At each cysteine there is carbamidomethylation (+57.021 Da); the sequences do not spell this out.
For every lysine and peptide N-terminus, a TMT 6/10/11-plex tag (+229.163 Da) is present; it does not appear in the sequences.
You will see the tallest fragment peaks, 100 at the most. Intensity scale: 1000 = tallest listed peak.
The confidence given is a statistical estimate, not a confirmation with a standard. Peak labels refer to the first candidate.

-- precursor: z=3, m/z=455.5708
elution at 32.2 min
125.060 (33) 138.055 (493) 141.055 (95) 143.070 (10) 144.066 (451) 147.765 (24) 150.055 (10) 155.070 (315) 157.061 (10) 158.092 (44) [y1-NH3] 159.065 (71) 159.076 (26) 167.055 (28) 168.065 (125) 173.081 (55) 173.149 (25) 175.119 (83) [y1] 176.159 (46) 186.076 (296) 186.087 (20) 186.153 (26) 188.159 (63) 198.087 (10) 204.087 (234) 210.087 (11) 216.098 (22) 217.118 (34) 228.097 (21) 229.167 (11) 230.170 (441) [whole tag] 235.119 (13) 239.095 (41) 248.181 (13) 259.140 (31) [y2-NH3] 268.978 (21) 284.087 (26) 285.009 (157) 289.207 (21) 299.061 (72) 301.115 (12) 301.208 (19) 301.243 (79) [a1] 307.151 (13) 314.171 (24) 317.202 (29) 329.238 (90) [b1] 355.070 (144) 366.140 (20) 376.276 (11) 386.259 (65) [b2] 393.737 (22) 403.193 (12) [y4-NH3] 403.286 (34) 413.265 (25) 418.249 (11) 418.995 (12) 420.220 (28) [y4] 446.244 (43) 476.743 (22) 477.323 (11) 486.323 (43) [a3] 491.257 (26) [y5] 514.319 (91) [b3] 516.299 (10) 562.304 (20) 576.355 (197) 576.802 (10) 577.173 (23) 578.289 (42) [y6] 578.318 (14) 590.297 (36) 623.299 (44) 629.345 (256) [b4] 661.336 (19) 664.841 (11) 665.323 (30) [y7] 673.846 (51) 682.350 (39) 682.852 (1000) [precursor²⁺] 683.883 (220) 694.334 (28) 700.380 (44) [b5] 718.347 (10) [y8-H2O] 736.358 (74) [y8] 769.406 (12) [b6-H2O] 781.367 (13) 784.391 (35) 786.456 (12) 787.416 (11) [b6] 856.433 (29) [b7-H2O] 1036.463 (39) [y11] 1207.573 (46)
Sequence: VGQDASSAGSTR
Posterior probability: 0.99
Molecular formula: C51[13C]4H94N17[15N]O22
Error: +0.8 ppm
Matched intensity: 38%
Bonds covered: 9 of 11
Precursor neutral mass: 1363.691 Da

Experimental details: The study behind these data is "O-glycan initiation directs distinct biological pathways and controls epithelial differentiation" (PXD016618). Material from Homo sapiens was analysed. Recorded for this sample: run type: fraction series; strain: HaCaT; material: keratinocyte cell line; extract: Jacalin lectin enriched desialylated O-glycopeptides; method: TMT10plex, Orbitrap Fusion, HCD/ETD; mixed conditions: wild type, GALNT1 knockout, GALNT2 knockout, GALNT3 knockout (three clones each); fraction: high pH fraction 2. Proteins were cut into peptides with trypsin.